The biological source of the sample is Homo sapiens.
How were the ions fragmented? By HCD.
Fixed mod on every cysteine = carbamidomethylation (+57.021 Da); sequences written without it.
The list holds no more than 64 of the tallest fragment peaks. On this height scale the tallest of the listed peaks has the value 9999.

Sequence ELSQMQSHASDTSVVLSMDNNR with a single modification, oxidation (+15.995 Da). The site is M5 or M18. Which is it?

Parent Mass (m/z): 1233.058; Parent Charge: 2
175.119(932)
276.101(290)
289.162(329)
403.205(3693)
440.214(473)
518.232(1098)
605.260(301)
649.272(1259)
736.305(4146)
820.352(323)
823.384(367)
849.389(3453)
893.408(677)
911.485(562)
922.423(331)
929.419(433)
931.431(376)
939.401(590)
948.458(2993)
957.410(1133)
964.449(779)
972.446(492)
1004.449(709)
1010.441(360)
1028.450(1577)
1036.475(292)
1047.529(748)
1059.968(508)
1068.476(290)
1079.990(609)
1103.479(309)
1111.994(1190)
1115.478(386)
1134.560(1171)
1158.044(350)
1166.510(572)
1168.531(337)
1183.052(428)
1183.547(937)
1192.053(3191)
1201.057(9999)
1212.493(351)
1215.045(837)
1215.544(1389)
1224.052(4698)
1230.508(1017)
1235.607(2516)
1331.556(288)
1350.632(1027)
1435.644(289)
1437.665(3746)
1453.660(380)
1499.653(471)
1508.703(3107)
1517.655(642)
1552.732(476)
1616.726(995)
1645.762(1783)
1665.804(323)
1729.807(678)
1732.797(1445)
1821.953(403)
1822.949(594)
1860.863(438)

On the basis of y6 at 736.305, y7 at 849.389 and y13 at 1437.665, the site that fits is M5, not M18. Localized to M5: ELSQM[+15.9949]QSHASDTSVVLSMDNNR.

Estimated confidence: secure, 99%
Peaks accounted for:
175.12 → y1
276.10 → internal QM[+15.9949]
289.16 → y2
403.21 → y3
440.21 → b4-H2O
518.23 → y4
605.26 → b5
649.27 → y5
736.31 → y6
820.35 → b7
823.38 → y15^2
849.39 → y7
893.41 → b8-CH4SO
922.42 → y17-NH3^2
929.42 → a8
931.43 → y8-NH3
939.40 → b8-H2O
948.46 → y8
957.41 → b8
964.45 → b9-CH4SO
972.45 → y18-CH4SO^2
1004.45 → y18^2
1010.44 → b9-H2O
1028.45 → b9
1036.48 → y19-CH4SO^2
1047.53 → y9
1059.97 → y19-NH3^2
1068.48 → y19^2
1079.99 → y20-CH4SO^2
1103.48 → y20-NH3^2
1111.99 → y20^2
1115.48 → b10
1134.56 → y10
1166.51 → b11-CH4SO
1168.53 → y21^2
1201.06 → precursor-CH4SO^2
1212.49 → b11-H2O
1224.05 → precursor-H2O^2
1230.51 → b11
1235.61 → y11
1331.56 → b12
1350.63 → y12
1437.67 → y13
1453.66 → b14-CH4SO
1499.65 → b14-H2O
1508.70 → y14
1517.66 → b14
1552.73 → b15-CH4SO
1616.73 → b15
1645.76 → y15
1665.80 → b16-CH4SO
1729.81 → b16
1732.80 → y16
1860.86 → y17